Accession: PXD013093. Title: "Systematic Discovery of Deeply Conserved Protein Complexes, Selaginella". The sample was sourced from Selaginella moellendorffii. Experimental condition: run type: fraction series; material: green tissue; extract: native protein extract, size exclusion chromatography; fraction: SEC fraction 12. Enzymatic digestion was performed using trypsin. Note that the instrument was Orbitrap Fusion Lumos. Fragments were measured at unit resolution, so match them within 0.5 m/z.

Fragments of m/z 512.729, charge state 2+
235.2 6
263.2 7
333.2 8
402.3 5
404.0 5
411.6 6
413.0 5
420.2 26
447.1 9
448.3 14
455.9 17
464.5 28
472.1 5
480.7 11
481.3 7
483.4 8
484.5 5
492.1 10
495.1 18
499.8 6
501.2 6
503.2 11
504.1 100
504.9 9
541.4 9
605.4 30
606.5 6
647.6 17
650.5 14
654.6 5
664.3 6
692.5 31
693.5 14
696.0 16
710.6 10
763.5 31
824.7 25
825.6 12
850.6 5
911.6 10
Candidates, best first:
1. GGAM(ox)SPFGER (prob. 0.99)
Mods: oxidation on M4; Elemental formula: C42H65N13O15S; Calculated mass: 1023.4444 Da; Explained intensity: 44%; Cleavages seen: 5 of 9; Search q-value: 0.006
Labelled peaks:
  605.4 y5
  692.5 y6 +S
  455.9 y8(2+) +AM(ox)
  333.2 b4
  420.2 b5 +S
  664.3 b7 +PF
  850.6 b9 +GE
  402.3 b5-H2O
  504.1 p-H2O(2+)
  606.5 y5 iso1
  693.5 y6 iso1